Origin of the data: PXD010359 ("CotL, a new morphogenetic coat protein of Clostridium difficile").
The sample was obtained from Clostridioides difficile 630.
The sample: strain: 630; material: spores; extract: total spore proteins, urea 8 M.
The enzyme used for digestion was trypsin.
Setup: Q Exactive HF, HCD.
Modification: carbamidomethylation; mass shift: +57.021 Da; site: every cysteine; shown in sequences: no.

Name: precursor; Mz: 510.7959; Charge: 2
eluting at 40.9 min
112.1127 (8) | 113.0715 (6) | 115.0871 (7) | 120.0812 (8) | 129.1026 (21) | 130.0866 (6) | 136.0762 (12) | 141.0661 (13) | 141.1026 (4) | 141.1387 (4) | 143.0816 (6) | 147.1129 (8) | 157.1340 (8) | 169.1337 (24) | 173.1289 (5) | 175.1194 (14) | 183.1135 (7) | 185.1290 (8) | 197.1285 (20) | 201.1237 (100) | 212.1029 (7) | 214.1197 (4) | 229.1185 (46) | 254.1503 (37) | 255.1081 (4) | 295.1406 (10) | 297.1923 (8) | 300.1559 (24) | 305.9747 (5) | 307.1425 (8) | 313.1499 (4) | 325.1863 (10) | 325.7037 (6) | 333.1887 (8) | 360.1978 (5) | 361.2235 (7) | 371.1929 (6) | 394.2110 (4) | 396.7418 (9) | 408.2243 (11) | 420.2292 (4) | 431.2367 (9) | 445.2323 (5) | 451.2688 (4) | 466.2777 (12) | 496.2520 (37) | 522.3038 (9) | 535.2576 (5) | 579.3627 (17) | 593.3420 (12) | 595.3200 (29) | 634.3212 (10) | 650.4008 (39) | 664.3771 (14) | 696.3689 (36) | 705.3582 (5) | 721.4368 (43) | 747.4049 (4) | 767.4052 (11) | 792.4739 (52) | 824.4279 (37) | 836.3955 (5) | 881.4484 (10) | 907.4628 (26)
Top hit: DLAAAIYRK (very strong)
PTMs: none; Monoisotopic mass: 1019.5764 Da; Precursor error: +0.8 ppm; Share of listed intensity explained: 47%; Backbone bonds with an ion: 6 of 8; Protein match: Arginine--tRNA ligase (argS, Q189Q7); Organism: Clostridioides difficile; Order taken from the database: D1-L2, Y7-R8
Identified fragments:
115.09 int AA-CO
129.10 y1-H2O
130.09 y1-NH3
136.08 Imm-Y
143.08 int AA
147.11 y1
157.13 int LA-CO
185.13 int LA
201.12 a2
214.12 int AAA
229.12 b2
300.16 b3
325.70 y5²⁺
361.22 y6²⁺
371.19 b4
396.74 y7²⁺
466.28 y3
579.36 y4
650.40 y5
721.44 y6
792.47 y7